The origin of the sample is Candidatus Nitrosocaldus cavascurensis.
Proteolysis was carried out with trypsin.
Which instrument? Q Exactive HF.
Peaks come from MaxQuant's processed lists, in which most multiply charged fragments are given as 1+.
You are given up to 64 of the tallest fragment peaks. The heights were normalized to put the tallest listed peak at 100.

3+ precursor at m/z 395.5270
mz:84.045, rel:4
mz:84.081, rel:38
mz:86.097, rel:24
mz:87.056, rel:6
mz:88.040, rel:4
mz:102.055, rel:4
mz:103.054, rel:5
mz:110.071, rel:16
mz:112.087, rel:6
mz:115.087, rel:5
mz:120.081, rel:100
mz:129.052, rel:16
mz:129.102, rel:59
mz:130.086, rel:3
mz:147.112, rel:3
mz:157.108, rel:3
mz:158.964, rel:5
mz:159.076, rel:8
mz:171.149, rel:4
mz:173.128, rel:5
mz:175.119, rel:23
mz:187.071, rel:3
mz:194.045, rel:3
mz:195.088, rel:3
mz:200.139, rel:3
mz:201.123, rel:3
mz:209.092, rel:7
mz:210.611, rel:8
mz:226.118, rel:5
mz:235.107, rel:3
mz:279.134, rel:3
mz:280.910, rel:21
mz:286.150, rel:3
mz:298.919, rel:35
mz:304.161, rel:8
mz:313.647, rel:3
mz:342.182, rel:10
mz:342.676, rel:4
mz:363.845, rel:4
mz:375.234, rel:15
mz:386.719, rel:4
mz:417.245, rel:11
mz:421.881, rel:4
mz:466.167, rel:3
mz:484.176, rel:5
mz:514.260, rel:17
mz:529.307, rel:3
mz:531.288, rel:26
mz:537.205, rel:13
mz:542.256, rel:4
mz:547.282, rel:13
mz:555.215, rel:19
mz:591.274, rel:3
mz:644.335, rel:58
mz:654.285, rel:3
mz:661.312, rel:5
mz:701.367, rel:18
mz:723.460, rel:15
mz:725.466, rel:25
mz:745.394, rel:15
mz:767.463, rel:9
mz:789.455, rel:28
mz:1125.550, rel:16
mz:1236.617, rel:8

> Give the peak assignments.
m/z 175.119: y1 +R
m/z 304.161: y2 +E
m/z 417.245: y3 +I
m/z 531.288: y4 +N
m/z 484.176: b5
m/z 555.215: b6 +A
m/z 654.285: b7 +V
m/z 157.108: y1-H2O
m/z 286.150: y2-H2O
m/z 514.260: y4-NH3
m/z 466.167: b5-H2O
m/z 537.205: b6-H2O
m/z 84.045: imm. E-H2O
m/z 86.097: imm. L/I
m/z 87.056: imm. N
m/z 88.040: imm. D
m/z 102.055: imm. E
m/z 110.071: imm. H
m/z 112.087: imm. R-NH3

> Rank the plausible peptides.
1) SDHGSAVNIER | 99%